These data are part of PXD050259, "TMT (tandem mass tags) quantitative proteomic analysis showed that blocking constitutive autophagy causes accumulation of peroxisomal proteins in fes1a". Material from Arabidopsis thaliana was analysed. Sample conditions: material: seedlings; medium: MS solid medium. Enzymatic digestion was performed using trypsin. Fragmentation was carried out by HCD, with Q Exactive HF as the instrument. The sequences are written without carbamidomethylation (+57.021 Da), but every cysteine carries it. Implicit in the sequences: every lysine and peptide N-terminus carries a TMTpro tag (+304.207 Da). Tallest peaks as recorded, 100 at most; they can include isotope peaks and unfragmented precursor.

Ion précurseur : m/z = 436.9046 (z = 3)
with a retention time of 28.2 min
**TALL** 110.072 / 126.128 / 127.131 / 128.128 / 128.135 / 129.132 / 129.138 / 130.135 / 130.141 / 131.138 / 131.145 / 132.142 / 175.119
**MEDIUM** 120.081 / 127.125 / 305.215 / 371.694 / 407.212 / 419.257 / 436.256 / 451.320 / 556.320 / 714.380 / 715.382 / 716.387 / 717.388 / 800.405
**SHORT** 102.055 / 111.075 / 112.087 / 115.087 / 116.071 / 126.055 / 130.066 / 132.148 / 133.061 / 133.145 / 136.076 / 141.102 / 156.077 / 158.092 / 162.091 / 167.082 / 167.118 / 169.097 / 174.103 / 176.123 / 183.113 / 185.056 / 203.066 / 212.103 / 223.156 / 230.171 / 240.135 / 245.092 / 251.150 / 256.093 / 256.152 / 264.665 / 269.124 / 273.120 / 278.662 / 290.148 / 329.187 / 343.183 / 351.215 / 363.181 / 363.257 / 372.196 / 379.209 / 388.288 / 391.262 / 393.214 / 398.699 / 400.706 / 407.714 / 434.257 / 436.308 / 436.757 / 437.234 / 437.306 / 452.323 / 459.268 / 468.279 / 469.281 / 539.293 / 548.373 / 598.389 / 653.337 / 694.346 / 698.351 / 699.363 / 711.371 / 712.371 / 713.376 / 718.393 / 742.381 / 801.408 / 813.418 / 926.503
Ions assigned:
- 110.072: imm. H
- 128.128: reporter
- 131.145: reporter
- 129.132: reporter
- 132.142: reporter
- 129.138: reporter
- 130.141: reporter
- 130.135: reporter
- 131.138: reporter
- 128.135: reporter
- 126.128: reporter
- 127.131: reporter
- 127.125: reporter
- 419.257: b1
- 371.694: b4++
- 407.212: b5++
- 556.320: b2
- 305.215: cleaved tag
- 102.055: imm. E
- 278.662: b2++
- 813.418: b5
- 372.196: b4++ iso1
- 343.183: b3++
- 391.262: a1
- 407.714: b5++ iso1
- 398.699: b5-NH3++
- 363.181: b4-NH3++
- 379.209: int(GALH)
- 111.075: imm. H iso1
- 133.145: reporter
- 926.503: b6
- 539.293: b2-NH3
- 132.148: reporter
- 742.381: b4
- 240.135: y4-NH3++
ID: NHEGALHLN (0.98)
Modified residues: only the fixed ones
Monoisotopic mass: 1307.6907 Da
Error: +1.0 ppm
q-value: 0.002
Cleavage: one end was not made by the enzyme
Residues the ladder does not order: H7-N9